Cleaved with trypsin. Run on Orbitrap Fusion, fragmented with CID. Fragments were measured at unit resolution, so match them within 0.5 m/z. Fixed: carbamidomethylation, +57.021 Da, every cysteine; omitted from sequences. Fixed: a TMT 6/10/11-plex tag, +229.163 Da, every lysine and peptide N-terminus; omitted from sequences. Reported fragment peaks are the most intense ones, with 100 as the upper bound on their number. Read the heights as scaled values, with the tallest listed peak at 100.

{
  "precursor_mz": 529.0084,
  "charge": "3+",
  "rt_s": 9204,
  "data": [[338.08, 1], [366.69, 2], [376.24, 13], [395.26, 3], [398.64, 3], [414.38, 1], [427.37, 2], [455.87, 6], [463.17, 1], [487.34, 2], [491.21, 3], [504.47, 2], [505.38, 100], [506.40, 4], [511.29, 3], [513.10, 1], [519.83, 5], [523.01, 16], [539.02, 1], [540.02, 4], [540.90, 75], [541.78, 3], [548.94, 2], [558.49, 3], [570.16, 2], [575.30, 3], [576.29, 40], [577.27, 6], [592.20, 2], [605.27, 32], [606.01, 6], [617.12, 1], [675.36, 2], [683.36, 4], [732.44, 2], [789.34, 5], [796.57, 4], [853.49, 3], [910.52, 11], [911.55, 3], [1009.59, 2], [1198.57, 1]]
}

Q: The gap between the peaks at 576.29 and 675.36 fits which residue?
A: Measured gap 99.07 versus residue mass 99.07: a match to valine (V).

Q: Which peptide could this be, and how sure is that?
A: LVQLLGGVAEK [0.99]

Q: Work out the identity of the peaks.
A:
| m/z | ion |
|---|---|
| 376.24 | y1 |
| 395.26 | y6++ |
| 398.64 | b5++ |
| 427.37 | b6++ |
| 455.87 | b7++ |
| 487.34 | y2-H2O |
| 505.38 | b8++ or y2 |
| 523.01 | prec-H2O+++ |
| 540.90 | b9++ |
| 576.29 | y3 |
| 577.27 | y3 isotope |
| 605.27 | b10++ |
| 675.36 | y4 |
| 683.36 | b4 |
| 732.44 | y5 |
| 789.34 | y6 |
| 796.57 | b5 |
| 853.49 | b6 |
| 910.52 | b7 |
| 911.55 | b7 isotope |
| 1009.59 | b8 |

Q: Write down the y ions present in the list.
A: y1, y3, y4, y5 and y6.